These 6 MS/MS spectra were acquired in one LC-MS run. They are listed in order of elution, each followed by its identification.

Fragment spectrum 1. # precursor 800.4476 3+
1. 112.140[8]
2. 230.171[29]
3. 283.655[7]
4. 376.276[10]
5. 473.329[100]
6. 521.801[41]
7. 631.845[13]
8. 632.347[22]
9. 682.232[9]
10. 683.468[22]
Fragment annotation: 376.276 (y1 +K[+229.1629]), 473.329 (y2 +P), 683.468 (y4 +PL), 521.801 (b6++), 631.845 (b8++ +YG), 230.171 (whole tag)
Leading candidate: [+229.1629]-GDK[+229.1629]PADYGPVEEPLPK[+229.1629]
Certainty: 90%
PTMs: a TMT 6/10/11-plex tag on the N-terminus, a TMT 6/10/11-plex tag on K3 and a TMT 6/10/11-plex tag on K16
Explained intensity: 83%
Precursor neutral mass: 2398.321 Da

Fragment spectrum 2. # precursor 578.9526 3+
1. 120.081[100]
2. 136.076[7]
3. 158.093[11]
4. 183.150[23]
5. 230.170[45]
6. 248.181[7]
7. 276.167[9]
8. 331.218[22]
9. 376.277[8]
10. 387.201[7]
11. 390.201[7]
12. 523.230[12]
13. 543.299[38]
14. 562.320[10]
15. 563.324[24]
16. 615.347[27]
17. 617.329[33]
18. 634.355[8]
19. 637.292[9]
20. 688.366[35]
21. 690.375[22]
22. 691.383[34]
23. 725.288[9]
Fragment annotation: 276.167 (y2 +TR), 615.347 (y5 +PLE), 331.218 (b1 +[+229.1629]-T), 543.299 (b3 +PD), 690.375 (b4 +F), 158.093 (y1-NH3), 387.201 (y3-H2O), 120.081 (imm. F), 230.170 (whole tag)
Leading candidate: [+229.1629]-TPDFSNDNPLETR
Certainty: 90%
PTMs: a TMT 6/10/11-plex tag on the N-terminus
Explained intensity: 55%
Precursor neutral mass: 1733.836 Da

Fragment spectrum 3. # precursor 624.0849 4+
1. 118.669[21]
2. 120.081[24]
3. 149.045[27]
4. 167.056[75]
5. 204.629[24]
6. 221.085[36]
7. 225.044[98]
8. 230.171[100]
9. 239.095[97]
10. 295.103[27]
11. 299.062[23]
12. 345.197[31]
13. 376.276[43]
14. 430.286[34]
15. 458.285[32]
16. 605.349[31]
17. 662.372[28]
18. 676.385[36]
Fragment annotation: 376.276 (y1 +K[+229.1629]), 676.385 (y4 +GNE), 345.197 (b1 +[+229.1629]-D), 458.285 (b2 +I), 605.349 (b3 +F), 662.372 (b4 +G), 430.286 (a2), 120.081 (imm. F), 230.171 (whole tag)
Leading candidate: [+229.1629]-DIFGSTNVQTGVVGNVGNEK[+229.1629]
Certainty: 90%
PTMs: a TMT 6/10/11-plex tag on the N-terminus and a TMT 6/10/11-plex tag on K20
Explained intensity: 46%
Precursor neutral mass: 2492.310 Da

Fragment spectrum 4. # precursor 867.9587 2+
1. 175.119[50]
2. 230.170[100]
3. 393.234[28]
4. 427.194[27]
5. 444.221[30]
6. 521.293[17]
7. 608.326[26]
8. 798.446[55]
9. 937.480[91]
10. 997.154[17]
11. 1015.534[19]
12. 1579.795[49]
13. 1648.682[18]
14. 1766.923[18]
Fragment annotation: 175.119 (y1 +R), 444.221 (y4 +PGD), 798.446 (y7 +IQI), 393.234 (b1 +[+229.1629]-Y), 521.293 (b2 +Q), 608.326 (b3 +S), 937.480 (b6 +LTD), 427.194 (y4-NH3), 230.170 (whole tag)
Leading candidate: [+229.1629]-YQSLTDIQIPGDR
Certainty: 99%
PTMs: a TMT 6/10/11-plex tag on the N-terminus
Explained intensity: 78%
Precursor neutral mass: 1733.903 Da

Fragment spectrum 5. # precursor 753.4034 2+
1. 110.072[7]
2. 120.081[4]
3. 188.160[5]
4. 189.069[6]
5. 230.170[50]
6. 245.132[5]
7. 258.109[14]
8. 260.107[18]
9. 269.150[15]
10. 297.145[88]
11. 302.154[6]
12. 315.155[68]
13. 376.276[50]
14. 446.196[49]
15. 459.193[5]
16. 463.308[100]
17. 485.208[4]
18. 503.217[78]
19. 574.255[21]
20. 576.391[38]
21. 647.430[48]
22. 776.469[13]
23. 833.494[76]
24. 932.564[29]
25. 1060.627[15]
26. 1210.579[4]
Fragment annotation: 376.276 (y1 +K[+229.1629]), 647.430 (y4 +SAI), 776.469 (y5 +E), 932.564 (y7 +GV), 574.255 (b5), 258.109 (int AEG), 120.081 (imm. F), 230.170 (whole tag)
Leading candidate: [+42.0106]-SFPAEGVESAIK[+229.1629]
Certainty: 85%
Competing matches: other, 15%
PTMs: acetylation on the N-terminus and a TMT 6/10/11-plex tag on K12
Explained intensity: 28%
Precursor neutral mass: 1504.792 Da

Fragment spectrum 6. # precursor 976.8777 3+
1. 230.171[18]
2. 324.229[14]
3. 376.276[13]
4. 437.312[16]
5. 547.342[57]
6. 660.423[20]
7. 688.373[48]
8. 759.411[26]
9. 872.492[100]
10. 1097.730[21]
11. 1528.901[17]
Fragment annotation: 376.276 (y1 +K[+229.1629]), 547.342 (y3 +GN), 660.423 (y4 +L), 688.373 (b4), 759.411 (b5 +A), 872.492 (b6 +L), 324.229 (int PIL), 437.312 (int PILI), 230.171 (whole tag)
Leading candidate: [+229.1629]-TELDALMTDETIGNVPILILGNK[+229.1629]
Certainty: 90%
PTMs: a TMT 6/10/11-plex tag on the N-terminus and a TMT 6/10/11-plex tag on K23
Explained intensity: 89%
Precursor neutral mass: 2927.611 Da

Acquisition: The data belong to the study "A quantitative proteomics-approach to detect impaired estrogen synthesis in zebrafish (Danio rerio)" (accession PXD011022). Origin (species): Danio rerio. Experimental condition: material: liver; time: 21 days exposure. Enzymatic digestion was performed using trypsin. Recorded on Q Exactive.